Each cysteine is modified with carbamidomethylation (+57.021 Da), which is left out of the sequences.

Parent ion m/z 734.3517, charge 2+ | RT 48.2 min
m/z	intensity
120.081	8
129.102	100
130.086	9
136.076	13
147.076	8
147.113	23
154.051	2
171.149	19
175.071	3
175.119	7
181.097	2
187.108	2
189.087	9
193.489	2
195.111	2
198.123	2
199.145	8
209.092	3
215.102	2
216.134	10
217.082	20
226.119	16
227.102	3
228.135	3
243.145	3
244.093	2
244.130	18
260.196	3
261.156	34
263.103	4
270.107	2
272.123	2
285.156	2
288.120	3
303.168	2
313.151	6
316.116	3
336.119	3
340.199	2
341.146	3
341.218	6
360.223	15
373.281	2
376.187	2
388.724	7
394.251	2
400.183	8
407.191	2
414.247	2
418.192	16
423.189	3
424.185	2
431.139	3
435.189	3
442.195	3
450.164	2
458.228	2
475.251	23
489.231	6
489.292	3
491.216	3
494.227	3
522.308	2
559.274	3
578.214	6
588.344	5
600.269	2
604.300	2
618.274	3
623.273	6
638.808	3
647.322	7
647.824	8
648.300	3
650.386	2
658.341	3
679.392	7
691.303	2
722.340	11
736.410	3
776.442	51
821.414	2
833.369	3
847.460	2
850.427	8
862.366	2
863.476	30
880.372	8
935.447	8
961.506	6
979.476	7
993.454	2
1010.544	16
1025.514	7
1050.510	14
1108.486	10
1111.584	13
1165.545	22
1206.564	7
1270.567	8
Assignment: SSKDAEDFIDVNK
Certainty: 99%
Calculated mass: 1466.6889 Da; Error: -0.0 ppm; Share of listed intensity explained: 50%; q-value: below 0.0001; Protein: Protein disulfide-isomerase (A0A3Q7GX88); Protein positions: 152-164; Precursor neutral mass: 1466.689 Da
Fragment annotation: 120.081 (immonium F), 129.102 (y(1)-H2O+), 130.086 (y(1)-NH3+), 147.076 (a(2)+), 147.113 (y(1)+), 175.071 (b(2)+), 243.145 (y(2)-H2O+), 244.130 (y(2)-NH3+), 261.156 (y(2)+), 285.156 (b(3)-H2O+), 303.168 (b(3)+), 316.116 (int. DAE), 360.223 (y(3)+), 376.187 (int. DFI), 400.183 (b(4)-H2O+), 418.192 (b(4)+), 431.139 (int. DAED), 458.228 (y(4)-NH3+), 475.251 (y(4)+), 489.231 (b(5)+), 491.216 (int. DFID), 588.344 (y(5)+), 600.269 (b(6)-H2O+), 618.274 (b(6)+), 638.808 (y(11)-NH3++), 647.322 (y(11)++), 647.824 (y(11)++ M+1), 850.427 (y(7)+), 862.366 (b(8)-H2O+), 880.372 (b(8)+), 979.476 (y(8)+), 993.454 (b(9)+), 1050.510 (y(9)+), 1108.486 (b(10)+), 1165.545 (y(10)+)

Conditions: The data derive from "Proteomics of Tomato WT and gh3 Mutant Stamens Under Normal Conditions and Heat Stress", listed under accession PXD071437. Species sampled: Solanum lycopersicum. The sample: strain: Micro-Tom; material: stamens from 10 mm floral buds. The proteins underwent trypsin digestion. Spectrometer: Q Exactive.